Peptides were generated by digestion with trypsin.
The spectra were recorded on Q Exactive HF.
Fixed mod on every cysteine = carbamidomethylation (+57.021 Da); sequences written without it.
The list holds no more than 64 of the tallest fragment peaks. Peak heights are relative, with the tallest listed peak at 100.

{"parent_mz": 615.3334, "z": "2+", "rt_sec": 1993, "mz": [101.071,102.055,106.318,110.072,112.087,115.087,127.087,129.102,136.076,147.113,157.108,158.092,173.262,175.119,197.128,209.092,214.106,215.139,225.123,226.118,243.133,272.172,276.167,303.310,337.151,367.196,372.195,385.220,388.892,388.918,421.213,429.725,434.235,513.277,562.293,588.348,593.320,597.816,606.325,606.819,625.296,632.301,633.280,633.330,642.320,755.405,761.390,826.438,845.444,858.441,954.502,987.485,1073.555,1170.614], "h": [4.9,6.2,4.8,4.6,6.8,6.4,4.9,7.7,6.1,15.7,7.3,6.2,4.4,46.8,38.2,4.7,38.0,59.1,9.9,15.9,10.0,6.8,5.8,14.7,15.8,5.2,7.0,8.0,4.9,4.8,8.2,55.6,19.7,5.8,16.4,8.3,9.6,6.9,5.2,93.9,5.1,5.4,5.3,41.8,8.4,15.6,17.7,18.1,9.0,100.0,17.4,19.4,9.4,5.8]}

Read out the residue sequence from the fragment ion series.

The precursor has m/z 615.3334 and charge 2+, which gives a neutral mass of 1228.652 Da.

We read the y series from the C-terminus, starting from water plus a proton (19.018):
y1 175.119: +156.101 = R
y2 276.167: +101.048 = T
y? 588.348: +312.181 = a gap of unknown composition
y? 845.444: +257.096 = perhaps C(+57.02) + P, or E + Q (order unknown)
y? 1073.555: +228.111 = perhaps D + L/I, or E + V, or M + P (order unknown)
Intact peptide (MH+) less the final y ion: 156.10 = R

b series (read from the N-terminus; start 1.007, a proton):
b? 385.220: +384.213 = a gap of unknown composition
b? 513.277: +128.057 = Q
b? 642.320: +129.043 = E
b? 755.405: +113.085 = L/I
b? 826.438: +71.033 = A
b? 954.502: +128.064 = Q
Remaining mass between the last b ion and MH+ - H2O: 257.15 = perhaps E + K, or R + T (order unknown)

Result: R<228.111>QELAQTR, incomplete where a mass is shown. Any L could be I.

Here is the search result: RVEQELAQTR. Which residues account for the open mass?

The gap of 228.111 is VE, calculated 228.111.
Its calculated mass is 1228.652 Da, and the precursor gives 1228.652.

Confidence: firm, 99%
Fragment assignments: {"101.071": "imm(Q)", "102.055": "imm(E)", "112.087": "imm(R-NH3)", "157.108": "y1-H2O+", "158.092": "y1-NH3+", "175.119": "y1+", "276.167": "y2+", "385.220": "b3+", "513.277": "b4+", "588.348": "y5+", "606.325": "precursor-H2O++", "606.819": "precursor-NH3++", "625.296": "b5-NH3+", "642.320": "b5+", "755.405": "b6+", "826.438": "b7+", "845.444": "y7+", "954.502": "b8+", "1073.555": "y9+"}
Another precursor seems to contribute: EIEPQAQSATR, charge 2, m/z 615.31; its peaks: b2+ 243.133, y4+ 434.235, y5+ 562.293, y6+ 633.330, y7+ 761.390, y8+ 858.441, y9+ 987.485